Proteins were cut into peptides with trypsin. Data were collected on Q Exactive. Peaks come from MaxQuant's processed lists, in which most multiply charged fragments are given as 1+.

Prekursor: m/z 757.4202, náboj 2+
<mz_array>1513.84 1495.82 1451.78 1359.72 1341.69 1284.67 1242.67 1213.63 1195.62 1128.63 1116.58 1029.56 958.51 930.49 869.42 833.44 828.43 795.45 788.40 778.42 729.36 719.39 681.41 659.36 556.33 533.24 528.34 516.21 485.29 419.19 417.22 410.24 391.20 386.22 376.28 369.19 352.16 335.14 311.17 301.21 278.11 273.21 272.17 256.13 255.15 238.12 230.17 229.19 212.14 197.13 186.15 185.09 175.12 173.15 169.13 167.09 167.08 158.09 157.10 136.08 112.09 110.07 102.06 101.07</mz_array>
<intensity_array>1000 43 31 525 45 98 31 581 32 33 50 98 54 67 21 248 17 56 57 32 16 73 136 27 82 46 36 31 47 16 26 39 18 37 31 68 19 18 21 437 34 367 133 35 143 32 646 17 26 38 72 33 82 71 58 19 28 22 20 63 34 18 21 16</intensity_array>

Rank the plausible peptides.
(tmt)-APSAYNPVVNPR
Estimated confidence: 99%
Other candidates: -

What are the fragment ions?
175.12 y1+ +R | 272.17 y2+ +P | 386.22 y3+ +N | 681.41 y6+ +PVV | 795.45 y7+ +N | 958.51 y8+ +Y | 1116.58 y10+ +SA | 1213.63 y11+ +P | 301.21 b1+ +(tmt)-A | 485.29 b3+ +PS | 556.33 b4+ +A | 719.39 b5+ +Y | 833.44 b6+ +N | 930.49 b7+ +P | 1029.56 b8+ +V | 1128.63 b9+ +V | 1242.67 b10+ +N | 158.09 y1-NH3+ | 255.15 y2-NH3+ | 369.19 y3-NH3+ | 778.42 y7-NH3+ | 1195.62 y11-H2O+ | 273.21 a1+ | 528.34 a4+ | 1513.84 p+ | 157.10 int. PS-CO | 167.08 int. PS-H2O | 169.13 int. PV-CO | 185.09 int. PS | 197.13 int. PV | 238.12 int. PSA-H2O | 256.13 int. PSA | 278.11 int. YN | 311.17 int. NPV | 410.24 int. NPVV | 419.19 int. PSAY | 533.24 int. PSAYN | 112.09 R-NH3 immonium | 136.08 Y immonium | 230.17 whole tag

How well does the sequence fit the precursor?
By calculation the m/z is 757.4199, which means an error of +0.4 ppm.

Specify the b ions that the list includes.
b1, b3, b4, b5, b6, b7, b8, b9 and b10.

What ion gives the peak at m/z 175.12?
m/z 175.12 corresponds to y1+, i.e. the last residue (R), charge 1+.

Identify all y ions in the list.
y1, y2, y3, y6, y7, y8, y10 and y11.